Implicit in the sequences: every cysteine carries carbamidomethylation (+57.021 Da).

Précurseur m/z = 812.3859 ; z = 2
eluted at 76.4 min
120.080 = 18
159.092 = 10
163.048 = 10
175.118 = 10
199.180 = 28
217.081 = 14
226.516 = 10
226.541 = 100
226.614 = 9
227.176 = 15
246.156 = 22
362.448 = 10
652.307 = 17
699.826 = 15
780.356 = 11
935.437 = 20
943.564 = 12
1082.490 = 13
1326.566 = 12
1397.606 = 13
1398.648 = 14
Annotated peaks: 175.118 (y1 +R), 246.156 (y2 +A), 1082.490 (y9), 1326.566 (y11 +DE), 1397.606 (y12 +A), 227.176 (b2 +IL), 199.180 (a2), 159.092 (imm. W)
Ranking:
  ILADEYGWDVTDAR 0.90
Modified residues: none
Molecular formula: C72H106N18O25
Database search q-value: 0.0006
Source protein: Elongation factor 2 (DAEQUDRAFT_15635, A0A165UIW9)
Residues: 618-631
Observed mass: 1622.757 Da

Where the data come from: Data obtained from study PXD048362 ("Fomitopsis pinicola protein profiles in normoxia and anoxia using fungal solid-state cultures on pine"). Sample species: Fomitopsis pinicola. The digestion used trypsin. The spectra were recorded on Orbitrap Exploris 480.